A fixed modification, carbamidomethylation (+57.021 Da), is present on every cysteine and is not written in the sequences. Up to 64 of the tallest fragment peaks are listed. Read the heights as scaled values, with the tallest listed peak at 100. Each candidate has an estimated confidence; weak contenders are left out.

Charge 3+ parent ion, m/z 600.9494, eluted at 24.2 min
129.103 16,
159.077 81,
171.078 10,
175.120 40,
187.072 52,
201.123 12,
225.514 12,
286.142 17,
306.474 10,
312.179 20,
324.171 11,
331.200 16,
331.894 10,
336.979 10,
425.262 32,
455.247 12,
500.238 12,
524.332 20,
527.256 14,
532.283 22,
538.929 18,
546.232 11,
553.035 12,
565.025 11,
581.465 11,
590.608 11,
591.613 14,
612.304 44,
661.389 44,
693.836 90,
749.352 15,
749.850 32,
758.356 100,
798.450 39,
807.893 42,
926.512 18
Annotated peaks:
175.120	y1 +R
312.179	y2 +H
425.262	y3 +I
524.332	y4 +V
661.389	y5 +H
331.200	y5 2+
798.450	y6 +H
926.512	y7 +Q
532.283	y8 2+ +H
612.304	y9 2+ +C
693.836	y10 2+ +Y
758.356	y11 2+ +E
807.893	y12 2+ +V
538.929	y12 3+
187.072	b2 +DA
286.142	b3 +V
455.247	y7-NH3 2+
749.352	y11-H2O 2+
749.850	y11-NH3 2+
159.077	a2
Putative IDs: {"DAVEYCHQHHVIHR": 0.99}
Mods: only the fixed ones | Chemical formula: C77H113N27O22S | Matched intensity: 80% | Cleavages seen: 12 of 13 | Species: Trichoplusia ni | Precursor neutral mass: 1799.826 Da

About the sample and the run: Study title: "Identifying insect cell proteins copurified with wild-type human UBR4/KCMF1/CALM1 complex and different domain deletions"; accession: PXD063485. The sample material stems from Trichoplusia ni. Recorded for this sample: strain: High Five cells; material: purified recombinant human UBR4/KCMF1/CALM1 complex with copurified insect proteins; extract: HisTrap affinity and size-exclusion purification. The proteins underwent Asp-N digestion. Acquisition details: instrument Orbitrap Exploris 480, fragmentation HCD.